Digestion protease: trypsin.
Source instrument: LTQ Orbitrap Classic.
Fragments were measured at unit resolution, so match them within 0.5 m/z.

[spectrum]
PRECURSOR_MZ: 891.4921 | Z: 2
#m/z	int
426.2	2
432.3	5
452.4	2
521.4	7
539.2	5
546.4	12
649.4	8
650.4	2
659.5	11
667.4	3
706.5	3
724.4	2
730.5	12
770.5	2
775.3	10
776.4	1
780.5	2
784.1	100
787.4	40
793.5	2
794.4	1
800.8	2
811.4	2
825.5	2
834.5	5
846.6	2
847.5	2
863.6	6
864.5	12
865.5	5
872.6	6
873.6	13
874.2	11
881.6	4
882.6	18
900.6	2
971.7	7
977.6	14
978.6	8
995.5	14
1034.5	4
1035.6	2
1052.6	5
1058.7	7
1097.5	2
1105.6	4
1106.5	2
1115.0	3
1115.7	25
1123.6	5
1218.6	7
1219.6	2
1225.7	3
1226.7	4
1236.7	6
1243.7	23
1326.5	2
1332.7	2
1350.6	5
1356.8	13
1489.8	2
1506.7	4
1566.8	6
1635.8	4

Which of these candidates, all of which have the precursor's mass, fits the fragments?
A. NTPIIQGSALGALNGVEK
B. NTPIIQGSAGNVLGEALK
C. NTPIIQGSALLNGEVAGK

A, which is NTPIIQGSALGALNGVEK. b and y ions with a match: 27 for A, 16 for B and 18 for C.

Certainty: 0.99
Labelled peaks: y16++ at 784.1; y8+ at 787.4; y12+ at 1115.7; y13+ at 1243.7; b10-H2O+ at 977.6; b10+ at 995.5; y14+ at 1356.8; y7+ at 730.5; y5+ at 546.4; b9-H2O+ at 864.5; y6+ at 659.5; y16-H2O++ at 775.3; b6-H2O+ at 649.4; y10+ at 971.7; y11+ at 1058.7; b5-H2O+ at 521.4; b13+ at 1236.7; y16+ at 1566.8; b11+ at 1052.6; b12+ at 1123.6; y4+ at 432.3; y17++ at 834.5; b5+ at 539.2; b11-H2O+ at 1034.5; y13-NH3+ at 1226.7; b6+ at 667.4; b7-H2O+ at 706.5; y13-H2O+ at 1225.7; b8-H2O+ at 793.5; y9+ at 900.6; b8+ at 811.4; b4+ at 426.2; b7+ at 724.4; b16-NH3+ at 1489.8